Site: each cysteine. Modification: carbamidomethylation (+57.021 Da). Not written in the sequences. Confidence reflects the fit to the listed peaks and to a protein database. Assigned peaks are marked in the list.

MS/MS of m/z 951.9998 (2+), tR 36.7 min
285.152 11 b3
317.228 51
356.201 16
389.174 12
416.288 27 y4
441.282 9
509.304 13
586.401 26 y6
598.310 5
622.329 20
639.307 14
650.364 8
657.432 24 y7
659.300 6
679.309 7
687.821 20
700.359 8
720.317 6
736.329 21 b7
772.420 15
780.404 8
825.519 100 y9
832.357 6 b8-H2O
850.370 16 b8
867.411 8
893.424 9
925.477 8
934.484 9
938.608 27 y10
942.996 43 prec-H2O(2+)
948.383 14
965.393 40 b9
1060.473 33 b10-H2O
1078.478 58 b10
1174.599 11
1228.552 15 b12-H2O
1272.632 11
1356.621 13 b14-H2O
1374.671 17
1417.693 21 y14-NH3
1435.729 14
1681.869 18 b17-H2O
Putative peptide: VGQAIENNDLPAAGLVLGK with an aluminium ion in place of three protons (+23.958 Da) (unlocalised)
Probability: 40%

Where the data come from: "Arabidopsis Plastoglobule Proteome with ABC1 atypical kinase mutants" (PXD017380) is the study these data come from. The sample derives from Arabidopsis thaliana. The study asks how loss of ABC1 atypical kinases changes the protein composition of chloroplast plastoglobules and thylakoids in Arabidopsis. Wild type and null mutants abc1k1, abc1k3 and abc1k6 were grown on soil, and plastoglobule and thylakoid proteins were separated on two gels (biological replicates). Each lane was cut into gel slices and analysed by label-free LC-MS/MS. Protease: trypsin. The measurements were made on Q Exactive.